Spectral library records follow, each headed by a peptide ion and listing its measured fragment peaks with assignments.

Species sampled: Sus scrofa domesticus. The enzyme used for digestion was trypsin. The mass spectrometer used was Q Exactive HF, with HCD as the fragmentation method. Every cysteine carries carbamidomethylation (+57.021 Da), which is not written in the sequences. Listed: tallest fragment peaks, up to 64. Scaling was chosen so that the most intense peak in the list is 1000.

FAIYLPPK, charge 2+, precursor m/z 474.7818
(101.071 229)
(102.055 109)
(104.053 327)
(110.071 502)
(115.050 113)
(120.081 909) (F immonium)
(129.102 338) (y1-H2O)
(136.075 209) (Y immonium)
(143.118 200)
(147.112 247) (y1)
(157.097 208)
(158.092 121)
(173.127 120)
(175.119 761)
(186.087 168)
(191.117 507) (a2)
(197.127 99)
(201.123 248)
(214.172 127)
(214.192 241)
(219.112 261) (b2)
(225.160 173)
(237.346 101)
(240.986 105)
(243.107 193)
(244.165 211) (y2)
(269.123 117)
(277.153 151)
(287.134 145)
(288.204 191)
(301.458 249)
(315.315 100)
(341.217 1000) (y3)
(377.890 99)
(402.726 125)
(402.790 209)
(441.724 295)
(454.302 141) (y4)
(455.044 100)
(488.282 161)
(488.724 108)
(505.755 131)
(541.272 121)
(574.307 152)
(615.282 122)
(617.361 131) (y5)
(618.937 115)
(626.356 217)
(662.322 281)
(688.358 227)
(716.844 107)
(721.371 222)
(730.444 141) (y6)
(745.384 925)
(880.483 118)
(882.433 440)
Estimated confidence: 99%

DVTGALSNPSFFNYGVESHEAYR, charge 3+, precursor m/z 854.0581
(110.071 214) (H immonium)
(120.081 249) (F immonium)
(136.075 403) (Y immonium)
(147.076 161)
(147.113 220)
(159.076 339)
(167.081 242)
(175.119 301) (y1)
(185.093 170)
(187.108 1000) (a2)
(199.179 175)
(201.105 301)
(201.124 332)
(212.105 216) (int. TGA-H2O)
(215.102 445) (b2)
(217.135 151)
(229.100 384)
(230.113 532) (int. TGA)
(245.076 172)
(290.082 227)
(300.137 259)
(301.439 257)
(301.473 232)
(331.231 156)
(332.161 160) (int. PSF)
(335.132 146) (int. NYG)
(343.193 150)
(345.139 205)
(355.162 279) (b4-H2O)
(358.155 142)
(409.219 166) (y3)
(444.209 357) (b5)
(451.238 158)
(458.218 148)
(494.792 284)
(538.262 160) (y4)
(540.280 148)
(545.270 251)
(554.282 311)
(639.311 148)
(639.808 218)
(663.315 148)
(675.315 180) (y5)
(712.376 157)
(729.391 289)
(762.354 357) (y6)
(763.345 200)
(809.319 242)
(891.392 531) (y7)
(901.907 628) (y15++)
(908.379 249)
(988.589 713)
(989.576 367)
(991.449 179)
(1047.479 784) (y9)
(1107.554 443)
(1210.547 438) (y10)
(1215.616 191)
(1273.539 201)
(1324.580 327) (y11)
(1351.674 280)
(1471.634 236)
(1472.660 299)
(1504.933 146)
Estimated confidence: 99%

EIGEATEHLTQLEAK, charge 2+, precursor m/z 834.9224
(102.055 211) (a1)
(127.087 115)
(129.102 293) (y1-H2O)
(130.086 184) (y1-NH3)
(136.075 425)
(138.055 125)
(147.112 331) (y1)
(175.118 132)
(187.070 462) (int. GE)
(197.128 161)
(201.122 147) (y2-NH3)
(215.102 145)
(215.138 1000) (a2)
(218.149 624) (y2)
(225.123 156) (b2-H2O)
(253.525 104)
(258.108 170) (int. GEA)
(301.461 228)
(313.096 115)
(329.183 224) (y3-H2O)
(347.196 141) (y3)
(361.544 110)
(411.186 126) (b4-H2O)
(500.237 133) (b5)
(526.748 178)
(620.825 123) (y11++)
(689.380 341) (y6)
(692.892 122)
(704.856 137) (y13-H2O++)
(713.857 359) (y13++)
(802.472 276) (y7)
(825.923 182) (precursor-H2O++)
(939.521 307) (y8)
(980.471 161) (b9)
(1011.972 148)
(1012.467 247)
(1023.495 164)
(1068.556 233) (y9)
(1169.612 268) (y10)
(1191.554 192) (b11-H2O)
(1240.635 228) (y11)
Estimated confidence: 99%